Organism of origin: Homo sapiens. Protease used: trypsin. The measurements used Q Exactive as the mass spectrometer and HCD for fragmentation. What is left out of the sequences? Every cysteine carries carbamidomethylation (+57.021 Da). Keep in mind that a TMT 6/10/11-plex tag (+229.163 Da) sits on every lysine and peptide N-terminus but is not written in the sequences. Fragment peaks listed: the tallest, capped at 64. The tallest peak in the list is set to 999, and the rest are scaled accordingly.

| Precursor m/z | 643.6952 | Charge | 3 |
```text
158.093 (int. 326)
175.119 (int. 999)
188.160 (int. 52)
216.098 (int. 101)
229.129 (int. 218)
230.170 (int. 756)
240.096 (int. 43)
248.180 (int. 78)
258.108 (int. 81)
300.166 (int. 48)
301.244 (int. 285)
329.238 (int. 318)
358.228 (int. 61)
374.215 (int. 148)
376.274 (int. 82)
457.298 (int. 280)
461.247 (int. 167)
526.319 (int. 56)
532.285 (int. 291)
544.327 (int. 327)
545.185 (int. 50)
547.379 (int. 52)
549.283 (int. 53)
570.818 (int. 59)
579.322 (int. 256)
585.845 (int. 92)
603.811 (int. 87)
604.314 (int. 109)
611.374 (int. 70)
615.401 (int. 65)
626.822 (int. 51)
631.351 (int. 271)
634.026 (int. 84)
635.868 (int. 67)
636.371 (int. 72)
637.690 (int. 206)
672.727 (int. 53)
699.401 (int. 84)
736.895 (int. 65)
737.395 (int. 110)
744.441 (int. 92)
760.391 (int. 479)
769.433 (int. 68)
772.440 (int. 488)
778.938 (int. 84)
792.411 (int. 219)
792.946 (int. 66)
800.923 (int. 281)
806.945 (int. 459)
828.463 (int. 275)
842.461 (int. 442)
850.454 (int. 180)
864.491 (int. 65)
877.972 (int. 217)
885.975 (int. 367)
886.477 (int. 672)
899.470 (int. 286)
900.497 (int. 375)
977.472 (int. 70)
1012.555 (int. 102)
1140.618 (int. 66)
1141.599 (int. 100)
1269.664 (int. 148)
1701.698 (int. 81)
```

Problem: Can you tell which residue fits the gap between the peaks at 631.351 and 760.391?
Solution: Here the gap is 129.040, a match for glutamate (E) with its residue mass of 129.043.

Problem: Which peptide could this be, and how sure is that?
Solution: VQSVEQIREVASGAAR, firm, 99%

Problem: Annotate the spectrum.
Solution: y1 (175.119); y4 (374.215); y5 (461.247); y6 (532.285); y7 (631.351); y8 (760.391); y11^2 (579.322); y14^2 (736.895); y15^2 (800.923); b1 (329.238); b2 (457.298); b3 (544.327); b5 (772.440); b6 (900.497); b10^2 (699.401); b13^2 (806.945); b14^2 (842.461); y1-NH3 (158.093); y2-NH3 (229.129); y3-NH3 (300.166); y9-NH3 (899.470); y10-NH3 (1012.555); y11-NH3 (1140.618); y12-NH3 (1269.664); y15-NH3^2 (792.411); b3-H2O (526.319); b12-H2O^2 (769.433); a1 (301.244); a5 (744.441); precursor-H2O^3 (637.690); internal-QS (216.098); internal-EQ-H2O (240.096); internal-EQ (258.108); whole tag (230.170); y14^2 iso1 (737.395)

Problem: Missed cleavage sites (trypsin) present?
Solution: No cut occurred after R8, so the count is 1.

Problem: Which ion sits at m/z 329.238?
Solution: m/z 329.238 is assigned as b1, that is, the first residue (V), charge 1+.

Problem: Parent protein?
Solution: C-terminal-binding protein 1 (CTBP1, Q13363), residues 156 to 171 (not unique: other genes encoding it, 1).